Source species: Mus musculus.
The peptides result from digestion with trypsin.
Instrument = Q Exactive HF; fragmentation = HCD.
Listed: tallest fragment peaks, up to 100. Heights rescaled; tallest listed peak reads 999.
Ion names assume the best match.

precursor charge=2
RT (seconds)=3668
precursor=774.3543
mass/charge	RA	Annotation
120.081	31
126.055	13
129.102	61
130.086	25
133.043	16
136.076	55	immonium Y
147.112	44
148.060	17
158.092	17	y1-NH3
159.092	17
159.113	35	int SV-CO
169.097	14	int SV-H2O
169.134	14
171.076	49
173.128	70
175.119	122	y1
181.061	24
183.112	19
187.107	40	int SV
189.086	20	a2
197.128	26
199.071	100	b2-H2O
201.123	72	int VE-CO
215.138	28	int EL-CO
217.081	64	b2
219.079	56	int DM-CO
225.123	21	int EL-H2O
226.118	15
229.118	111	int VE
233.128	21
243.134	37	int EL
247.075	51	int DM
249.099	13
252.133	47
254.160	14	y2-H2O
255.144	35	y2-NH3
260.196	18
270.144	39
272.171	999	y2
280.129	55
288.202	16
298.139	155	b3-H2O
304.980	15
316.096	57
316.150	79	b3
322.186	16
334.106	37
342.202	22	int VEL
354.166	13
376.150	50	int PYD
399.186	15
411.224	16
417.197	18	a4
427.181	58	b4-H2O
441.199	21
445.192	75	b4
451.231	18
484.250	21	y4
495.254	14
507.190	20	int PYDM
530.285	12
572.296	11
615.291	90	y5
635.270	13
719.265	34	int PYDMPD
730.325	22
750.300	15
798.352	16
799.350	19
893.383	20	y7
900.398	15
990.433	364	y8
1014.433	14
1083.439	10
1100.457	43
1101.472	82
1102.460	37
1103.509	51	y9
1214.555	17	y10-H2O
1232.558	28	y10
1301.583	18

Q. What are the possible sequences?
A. ESVELPYDMPDPR
Reliability: 99%

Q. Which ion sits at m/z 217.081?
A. The ion observed at m/z 217.081 is b2. It represents the first 2 residues (ES), charge 1+.

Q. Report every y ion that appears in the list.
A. y1, y2, y4, y5, y7, y8, y9 and y10.

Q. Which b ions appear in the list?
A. b2, b3 and b4.